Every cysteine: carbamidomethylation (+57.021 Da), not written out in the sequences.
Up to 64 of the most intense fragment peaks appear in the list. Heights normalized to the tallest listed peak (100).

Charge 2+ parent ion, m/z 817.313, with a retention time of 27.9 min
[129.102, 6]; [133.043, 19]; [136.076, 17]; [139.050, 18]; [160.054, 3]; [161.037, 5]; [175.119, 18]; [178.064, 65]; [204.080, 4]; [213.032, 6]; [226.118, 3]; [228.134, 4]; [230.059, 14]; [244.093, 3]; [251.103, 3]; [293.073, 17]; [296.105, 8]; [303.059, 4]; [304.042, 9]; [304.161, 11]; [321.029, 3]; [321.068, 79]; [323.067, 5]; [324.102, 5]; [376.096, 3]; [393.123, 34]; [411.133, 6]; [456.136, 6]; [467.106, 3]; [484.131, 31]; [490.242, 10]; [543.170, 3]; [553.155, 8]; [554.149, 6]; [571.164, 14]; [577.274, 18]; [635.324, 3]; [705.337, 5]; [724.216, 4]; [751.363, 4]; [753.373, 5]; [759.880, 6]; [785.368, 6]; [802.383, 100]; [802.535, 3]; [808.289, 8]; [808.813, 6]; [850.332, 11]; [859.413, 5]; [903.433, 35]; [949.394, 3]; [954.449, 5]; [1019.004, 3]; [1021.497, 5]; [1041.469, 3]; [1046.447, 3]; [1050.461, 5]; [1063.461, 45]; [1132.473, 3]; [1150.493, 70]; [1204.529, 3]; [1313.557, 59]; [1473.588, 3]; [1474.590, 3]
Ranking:
1) CCYSCTPQSWER | 99%
Protein match: Glycerol-3-phosphate acyltransferase 1, mitochondrial (Gpam, Q61586)
Species: Mus musculus
Observed mass: 1632.611 Da
Order not shown by the fragments: none
Fragment ions:
y1+ +R 175.119
y2+ +E 304.161
y3+ +W 490.242
y4+ +S 577.274
y5+ +Q 705.337
y6+ +P 802.383
y7+ +T 903.433
y8+ +C 1063.461
y9+ +S 1150.493
y10+ +Y 1313.557
y11+ +C 1473.588
b2+ +CC 321.068
b3+ +Y 484.131
b4+ +S 571.164
b2-H2O+ 303.059
b4-H2O+ 553.155
a1+ 133.043
a2+ 293.073
a3+ 456.136
a4+ 543.170
internal PQ 226.118
internal YS 251.103
internal CY-CO 296.105
internal CY 324.102
internal CYS-H2O 393.123
internal CYS 411.133
imm. Y 136.076
y11+ 13C 1474.590

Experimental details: The sample under study is from Mus musculus. Recorded for this sample: strain: B16F10; material: cells; genotype: stable expression of TurboID-MFN2; extract: streptavidin pull-down of biotinylated proteins. The enzyme used for digestion was trypsin. The measurements used Q Exactive as the mass spectrometer and HCD for fragmentation.